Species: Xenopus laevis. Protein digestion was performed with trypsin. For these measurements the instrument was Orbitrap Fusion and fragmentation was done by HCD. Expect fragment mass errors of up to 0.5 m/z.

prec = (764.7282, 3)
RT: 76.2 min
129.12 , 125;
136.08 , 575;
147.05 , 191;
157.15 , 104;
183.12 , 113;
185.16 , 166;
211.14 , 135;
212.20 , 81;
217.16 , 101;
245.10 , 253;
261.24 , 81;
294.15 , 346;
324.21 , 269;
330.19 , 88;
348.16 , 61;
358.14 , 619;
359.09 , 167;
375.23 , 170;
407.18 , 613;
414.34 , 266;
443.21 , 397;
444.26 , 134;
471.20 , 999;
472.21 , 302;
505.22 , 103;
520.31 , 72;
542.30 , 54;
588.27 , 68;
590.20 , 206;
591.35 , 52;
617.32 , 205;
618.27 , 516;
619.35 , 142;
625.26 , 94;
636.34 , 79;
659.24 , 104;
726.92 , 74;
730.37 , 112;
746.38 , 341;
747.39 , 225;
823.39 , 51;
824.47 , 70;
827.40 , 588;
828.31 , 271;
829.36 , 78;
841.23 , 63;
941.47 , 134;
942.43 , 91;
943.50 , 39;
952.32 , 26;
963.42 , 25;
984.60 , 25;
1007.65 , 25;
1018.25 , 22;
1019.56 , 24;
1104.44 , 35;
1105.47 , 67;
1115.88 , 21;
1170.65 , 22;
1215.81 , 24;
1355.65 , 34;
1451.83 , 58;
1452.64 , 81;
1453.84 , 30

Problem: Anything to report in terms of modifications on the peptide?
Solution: None.

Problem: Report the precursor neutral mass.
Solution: It comes to 2291.163 Da, via (m/z − 1.00728) × 3.

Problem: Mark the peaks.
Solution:
| m/z | ion |
|---|---|
| 147.05 | y1 +K |
| 375.23 | y3 +PM |
| 245.10 | y4^2 +N |
| 588.27 | y5 +V |
| 659.24 | y6 +A |
| 330.19 | y6^2 |
| 730.37 | y7 +A |
| 827.40 | y8 +P |
| 414.34 | y8^2 |
| 941.47 | y9 +N |
| 1104.44 | y10 +Y |
| 1451.83 | y13 +PSY |
| 185.16 | b2 +AL |
| 542.30 | b6 |
| 129.12 | y1-H2O |
| 358.14 | y3-NH3 |
| 823.39 | b9-H2O |
| 824.47 | b9-NH3 |
| 1170.65 | b12-H2O |
| 157.15 | a2 |
| 471.20 | y4-H2O or y9^2 |
| 136.08 | imm(Y) |
| 359.09 | y3-NH3 13C |
| 828.31 | y8 13C |
| 942.43 | y9 13C |

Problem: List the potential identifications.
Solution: ALAQTGISVPSYYNPAAVNPMK
Confidence: almost certain, 99%
Runners-up: nothing close